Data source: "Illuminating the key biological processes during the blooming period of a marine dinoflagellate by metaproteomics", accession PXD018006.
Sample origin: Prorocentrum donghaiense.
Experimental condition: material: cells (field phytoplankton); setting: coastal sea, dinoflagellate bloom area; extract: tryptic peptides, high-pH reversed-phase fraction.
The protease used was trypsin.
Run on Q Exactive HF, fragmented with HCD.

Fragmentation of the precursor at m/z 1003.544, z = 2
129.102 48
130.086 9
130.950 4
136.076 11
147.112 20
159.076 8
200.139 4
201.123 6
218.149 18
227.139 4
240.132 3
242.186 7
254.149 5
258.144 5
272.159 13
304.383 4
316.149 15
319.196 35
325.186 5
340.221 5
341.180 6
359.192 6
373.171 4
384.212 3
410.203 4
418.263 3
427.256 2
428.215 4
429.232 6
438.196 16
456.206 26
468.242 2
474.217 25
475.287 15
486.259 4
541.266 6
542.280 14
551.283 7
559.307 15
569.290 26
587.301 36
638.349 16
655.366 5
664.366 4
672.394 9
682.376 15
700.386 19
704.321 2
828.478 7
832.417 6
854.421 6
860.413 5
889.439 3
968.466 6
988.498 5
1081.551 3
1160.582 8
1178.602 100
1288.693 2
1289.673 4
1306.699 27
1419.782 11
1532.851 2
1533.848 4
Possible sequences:
* TGLSDLLKPLNSEYGVTAK	0.99
Modifications: none | Molecular formula: C89H148N22O30 | Intensity explained: 85% | Bonds covered: 16 of 18 | Residues the ladder does not order: T1-G2, S12-E13
Assigned peaks:
129.102 48 y1-H2O
130.086 9 y1-NH3
130.950 4 ?
136.076 11 imm(Y)
147.112 20 y1
159.076 8 b2
200.139 4 y2-H2O
201.123 6 y2-NH3
218.149 18 y2
227.139 4 ?
240.132 3 internal GLS-H2O
242.186 7 internal LK
254.149 5 b3-H2O
258.144 5 internal GLS
272.159 13 b3
304.383 4 ?
316.149 15 internal LSD
319.196 35 y3
325.186 5 internal PLN
340.221 5 ?
341.180 6 b4-H2O
359.192 6 b4
373.171 4 internal GLSD
384.212 3 ?
410.203 4 ?
418.263 3 y4
427.256 2 ?
428.215 4 ?
429.232 6 internal LSDL
438.196 16 ?
456.206 26 b5-H2O
468.242 2 ?
474.217 25 b5
475.287 15 y5
486.259 4 ?
541.266 6 ?
542.280 14 ?
551.283 7 ?
559.307 15 a6
569.290 26 b6-H2O
587.301 36 b6
638.349 16 y6
655.366 5 ?
664.366 4 ?
672.394 9 a7
682.376 15 b7-H2O
700.386 19 b7
704.321 2 internal PLNSEY
828.478 7 b8
832.417 6 ?
854.421 6 y8
860.413 5 ?
889.439 3 ?
968.466 6 y9
988.498 5 ?
1081.551 3 y10
1160.582 8 y11-H2O
1178.602 100 y11
1288.693 2 y12-H2O
1289.673 4 y12-NH3
1306.699 27 y12
1419.782 11 y13
1532.851 2 y14
1533.848 4 y14 isotope